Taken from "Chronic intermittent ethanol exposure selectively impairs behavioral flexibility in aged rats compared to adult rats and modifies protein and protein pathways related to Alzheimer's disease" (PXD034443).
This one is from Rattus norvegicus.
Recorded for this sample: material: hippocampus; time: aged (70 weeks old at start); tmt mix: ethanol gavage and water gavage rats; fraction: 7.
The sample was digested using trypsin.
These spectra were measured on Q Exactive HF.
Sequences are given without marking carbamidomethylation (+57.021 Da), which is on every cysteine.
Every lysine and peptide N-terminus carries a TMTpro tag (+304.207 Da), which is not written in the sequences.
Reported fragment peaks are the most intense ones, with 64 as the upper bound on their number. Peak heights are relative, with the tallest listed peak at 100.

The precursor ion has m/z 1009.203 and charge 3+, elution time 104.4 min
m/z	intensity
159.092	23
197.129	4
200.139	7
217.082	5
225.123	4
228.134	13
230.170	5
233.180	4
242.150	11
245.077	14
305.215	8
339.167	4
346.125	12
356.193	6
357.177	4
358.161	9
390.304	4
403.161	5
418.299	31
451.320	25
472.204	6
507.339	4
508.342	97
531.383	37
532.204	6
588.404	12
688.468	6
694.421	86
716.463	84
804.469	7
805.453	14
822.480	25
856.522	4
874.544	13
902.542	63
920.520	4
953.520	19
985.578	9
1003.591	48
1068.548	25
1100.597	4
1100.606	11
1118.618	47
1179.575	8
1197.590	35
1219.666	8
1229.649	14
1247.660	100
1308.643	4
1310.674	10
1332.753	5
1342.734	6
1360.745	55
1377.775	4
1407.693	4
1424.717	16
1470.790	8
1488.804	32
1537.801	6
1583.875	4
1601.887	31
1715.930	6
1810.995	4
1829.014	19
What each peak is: y1 (451.320) | y2 (508.342) | y3 (694.421) | y4 (822.480) | y5 (953.520) | y6 (1068.548) | y7 (1197.590) | y8 (1310.674) | y9 (1424.717) | y10 (1537.801) | b1 (418.299) | b2 (531.383) | b3 (588.404) | b4 (716.463) | b5 (902.542) | b6 (1003.591) | b7 (1118.618) | b8 (1247.660) | b9 (1360.745) | b10 (1488.804) | b11 (1601.887) | b12 (1715.930) | b13 (1829.014) | y4-H2O (804.469) | y4-NH3 (805.453) | y7-H2O (1179.575) | y9-NH3 (1407.693) | b6-H2O (985.578) | b7-H2O (1100.606) | b8-H2O (1229.649) | b9-H2O (1342.734) | b10-H2O (1470.790) | b11-H2O (1583.875) | b13-H2O (1810.995) | a1 (390.304) | a4 (688.468) | a5 (874.544) | a8 (1219.666) | a9 (1332.753) | LN-CO internal (200.139) | TD internal (217.082) | LN internal (228.134) | LQ internal (242.150) | DE internal (245.077) | NIE-H2O internal (339.167) | TDE internal (346.125) | QLN internal (356.193) | NIE internal (357.177) | DEL internal (358.161) | WTD internal (403.161) | NIED internal (472.204) | WTDE internal (532.204) | immonium W (159.092) | tag ion (305.215)
Candidates, best first:
  LIGQWTDELQLNIEDMQWGK, probability 99%
Modified residues: only the fixed ones | Molecular formula: C124[13C]14H215N29[15N]4O40S | Intensity explained: 97% | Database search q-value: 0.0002